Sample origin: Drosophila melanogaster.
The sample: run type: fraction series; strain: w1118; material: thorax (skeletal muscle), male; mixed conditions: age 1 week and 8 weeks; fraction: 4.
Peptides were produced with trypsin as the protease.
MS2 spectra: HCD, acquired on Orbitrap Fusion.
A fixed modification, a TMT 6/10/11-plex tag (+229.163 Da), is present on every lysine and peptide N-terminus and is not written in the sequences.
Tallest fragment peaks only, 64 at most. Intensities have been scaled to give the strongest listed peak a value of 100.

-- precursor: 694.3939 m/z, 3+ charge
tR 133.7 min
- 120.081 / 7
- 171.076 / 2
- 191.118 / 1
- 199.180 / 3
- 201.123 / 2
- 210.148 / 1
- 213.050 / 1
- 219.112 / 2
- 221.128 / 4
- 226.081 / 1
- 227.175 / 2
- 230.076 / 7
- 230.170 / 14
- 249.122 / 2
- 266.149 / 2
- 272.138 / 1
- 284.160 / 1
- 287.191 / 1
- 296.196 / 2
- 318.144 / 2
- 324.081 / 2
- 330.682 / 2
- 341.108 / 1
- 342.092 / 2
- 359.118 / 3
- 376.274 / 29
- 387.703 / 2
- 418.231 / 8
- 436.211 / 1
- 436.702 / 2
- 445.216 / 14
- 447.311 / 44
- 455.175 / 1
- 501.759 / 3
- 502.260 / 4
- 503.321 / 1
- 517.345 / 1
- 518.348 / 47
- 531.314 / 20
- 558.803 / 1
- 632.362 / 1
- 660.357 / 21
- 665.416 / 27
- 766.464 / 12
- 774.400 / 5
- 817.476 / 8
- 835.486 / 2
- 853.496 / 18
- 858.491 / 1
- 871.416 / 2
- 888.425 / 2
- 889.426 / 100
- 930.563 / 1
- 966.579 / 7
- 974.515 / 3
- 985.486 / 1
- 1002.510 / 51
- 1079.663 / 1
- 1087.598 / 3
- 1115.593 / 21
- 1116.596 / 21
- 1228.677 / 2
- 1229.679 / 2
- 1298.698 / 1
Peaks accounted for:
- 376.274: y1 +K
- 447.311: y2 +A
- 518.348: y3 +A
- 665.416: y4 +F
- 766.464: y5 +T
- 853.496: y6 +S
- 966.579: y7 +L
- 1079.663: y8 +L
- 287.191: b1 +G
- 418.231: b2 +M
- 531.314: b3 +L
- 660.357: b4 +E
- 774.400: b5 +N
- 889.426: b6 +D
- 1002.510: b7 +L
- 1115.593: b8 +L
- 1228.677: b9 +L
- 835.486: y6-H2O
- 871.416: b6-H2O
- 985.486: b7-NH3
- 503.321: a3
- 632.362: a4
- 974.515: a7
- 1087.598: a8
- 191.118: internal FA-CO
- 199.180: internal LL-CO
- 201.123: internal LS
- 219.112: internal FA
- 221.128: internal TF-CO
- 227.175: internal LL
- 230.076: internal ND
- 249.122: internal TF
- 341.108: internal END-H2O
- 359.118: internal END
- 120.081: immonium F
- 230.170: intact tag
- 1116.596: b8 M+1
- 1229.679: b9 M+1
Candidate: GMLENDLLLSTFAAK
Confidence in the match: 0.99
Molecular formula: C88[13C]8H159N19[15N]2O27S | Calculated mass: 2080.1644 Da | Error: -2.2 ppm | Matched intensity: 89% | Cleavages seen: 14 of 14 | Source protein: Succinate dehydrogenase assembly factor 2-A, mitochondrial (CG14757, Q4V5I9) | Location: 81-95 | Neutral mass: 2080.160 Da